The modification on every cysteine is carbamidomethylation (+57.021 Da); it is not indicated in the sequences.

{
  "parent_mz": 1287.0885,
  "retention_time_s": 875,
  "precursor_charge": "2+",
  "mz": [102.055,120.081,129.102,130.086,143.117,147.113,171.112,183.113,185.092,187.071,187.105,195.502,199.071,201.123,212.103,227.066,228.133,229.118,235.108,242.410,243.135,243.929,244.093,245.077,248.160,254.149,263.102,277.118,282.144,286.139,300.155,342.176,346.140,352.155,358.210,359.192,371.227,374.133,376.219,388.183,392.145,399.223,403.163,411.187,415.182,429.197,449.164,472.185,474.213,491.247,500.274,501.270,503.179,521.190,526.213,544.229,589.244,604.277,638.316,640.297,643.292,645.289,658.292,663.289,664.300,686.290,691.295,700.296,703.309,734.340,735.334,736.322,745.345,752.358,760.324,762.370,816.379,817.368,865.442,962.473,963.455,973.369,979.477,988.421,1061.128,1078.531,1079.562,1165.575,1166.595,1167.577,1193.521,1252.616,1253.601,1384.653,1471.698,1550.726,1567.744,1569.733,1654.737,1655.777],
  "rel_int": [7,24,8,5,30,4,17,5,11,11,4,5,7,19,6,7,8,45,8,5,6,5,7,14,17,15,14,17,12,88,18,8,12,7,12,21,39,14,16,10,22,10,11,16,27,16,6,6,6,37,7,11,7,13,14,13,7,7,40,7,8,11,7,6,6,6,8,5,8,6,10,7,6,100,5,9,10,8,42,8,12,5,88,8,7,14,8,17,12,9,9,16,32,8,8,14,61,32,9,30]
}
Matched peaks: imm. E = 102.055; imm. F = 120.081; y(1)-H2O = 129.102; y(1)-NH3 = 130.086; int(GI-CO) = 143.117; y(1) = 147.113; int(GI) = 171.112; int(SP) = 185.092; int(EG) = 187.071; a(2) = 201.123; int(ED-H2O) = 227.066; int(NL) = 228.133; b(2) = 229.118; int(DF-CO) = 235.108; int(IE) = 243.135; int(DQ) = 244.093; int(ED) = 245.077; y(2) = 248.160; int(DF) = 263.102; int(FE) = 277.118; int(EGI-H2O) = 282.144; b(3) = 286.139; int(EGI) = 300.155; int(NLN) = 342.176; y(3)-H2O = 358.210; y(3)-NH3 = 359.192; a(4) = 371.227; int(EDF-H2O) = 374.133; y(3) = 376.219; int(SSVN) = 388.183; int(EDF) = 392.145; b(4) = 399.223; int(SPSM) = 403.163; int(GIED) = 415.182; int(EGIE) = 429.197; y(4)-NH3 = 474.213; y(4) = 491.247; int(EDFE) = 521.190; y(5) = 638.316; b(6) = 643.292; y(6)-H2O = 734.340; y(6)-NH3 = 735.334; y(6) = 752.358; y(7) = 865.442; y(8) = 979.477; b(9)-H2O = 988.421; y(10) = 1165.575; y(11) = 1252.616; y(14)-NH3 = 1550.726; y(14) = 1567.744
Peptide: VEGIEDFESPSMSSVNLNFDQTK (0.99)
Elemental formula: C110H169N27O42S
Share of listed intensity explained: 69%
Bond coverage: 15 of 22
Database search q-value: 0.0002
Measured neutral mass: 2572.162 Da
Order taken from the database: V1-E2, E5-D6, F7-S9, P10-M12, S14-V15

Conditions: The digestion used trypsin. Data were collected on Orbitrap Fusion Lumos.